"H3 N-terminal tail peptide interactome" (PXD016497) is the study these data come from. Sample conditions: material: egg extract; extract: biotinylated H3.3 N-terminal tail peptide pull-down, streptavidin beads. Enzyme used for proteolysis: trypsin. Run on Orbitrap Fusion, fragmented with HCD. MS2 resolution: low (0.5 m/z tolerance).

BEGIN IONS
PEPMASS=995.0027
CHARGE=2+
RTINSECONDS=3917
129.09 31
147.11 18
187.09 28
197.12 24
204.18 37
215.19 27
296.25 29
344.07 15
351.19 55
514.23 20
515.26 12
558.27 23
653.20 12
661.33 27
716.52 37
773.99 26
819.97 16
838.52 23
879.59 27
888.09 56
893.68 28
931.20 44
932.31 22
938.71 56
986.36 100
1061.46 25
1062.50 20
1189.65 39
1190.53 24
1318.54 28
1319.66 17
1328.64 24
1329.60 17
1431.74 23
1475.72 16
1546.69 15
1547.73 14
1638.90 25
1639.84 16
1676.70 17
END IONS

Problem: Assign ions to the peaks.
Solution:
147.11: y1
204.18: y2
351.19: y3
514.23: y4
661.33: y5
1061.46: y8
1189.65: y9
1318.54: y10
1431.74: y11
716.52: y11++
1546.69: y12
773.99: y12++
838.52: y13++
888.09: y14++
938.71: y15++
215.19: b2
558.27: b5
1328.64: b11
1475.72: b12
1638.90: b13
819.97: b13++
893.68: b14++
129.09: y1-H2O
197.12: b2-H2O
296.25: b3-H2O
187.09: a2 or y2-NH3
986.36: parent-H2O++
1062.50: y8 M+1
1190.53: y9 M+1
1319.66: y10 M+1
1329.60: b11 M+1
1547.73: y12 M+1
1639.84: b13 M+1

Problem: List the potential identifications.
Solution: ITVEDLEKERDFYFGK (firm, 99%)

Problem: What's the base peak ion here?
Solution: m/z 986.36 is identified as parent-H2O++, representing the whole peptide after loss of water.